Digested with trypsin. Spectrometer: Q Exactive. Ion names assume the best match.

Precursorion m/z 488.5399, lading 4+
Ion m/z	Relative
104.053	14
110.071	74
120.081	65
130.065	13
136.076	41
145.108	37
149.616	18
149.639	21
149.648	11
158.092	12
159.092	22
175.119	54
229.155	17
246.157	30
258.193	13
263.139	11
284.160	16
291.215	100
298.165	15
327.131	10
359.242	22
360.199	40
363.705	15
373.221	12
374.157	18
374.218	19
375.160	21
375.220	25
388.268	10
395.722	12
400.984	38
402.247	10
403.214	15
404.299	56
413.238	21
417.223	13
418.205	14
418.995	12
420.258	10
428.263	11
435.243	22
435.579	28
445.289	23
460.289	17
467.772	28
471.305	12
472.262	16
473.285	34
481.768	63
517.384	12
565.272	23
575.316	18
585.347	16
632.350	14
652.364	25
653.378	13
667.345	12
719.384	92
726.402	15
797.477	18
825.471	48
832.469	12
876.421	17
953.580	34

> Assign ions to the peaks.
104.053: immonium M; 110.071: immonium H; 145.108: intact tag; 291.215: y1; 363.705: b5++; 373.221: y5-H2O++; 404.299: y2; 413.238: b6++; 435.243: b10+++; 435.579: b10+++ 13C; 481.768: b7++; 517.384: y3; 652.364: b10++; 726.402: b5; 797.477: a6; 825.471: b6

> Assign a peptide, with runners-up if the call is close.
[iTRAQ4plex]-RQPEAVHLLDMILK[iTRAQ4plex]
Probability correct: 99%
Runners-up: n/a

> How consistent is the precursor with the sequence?
Computed m/z 488.5405, giving -1.2 ppm error.

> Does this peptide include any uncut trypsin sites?
1 (after R1).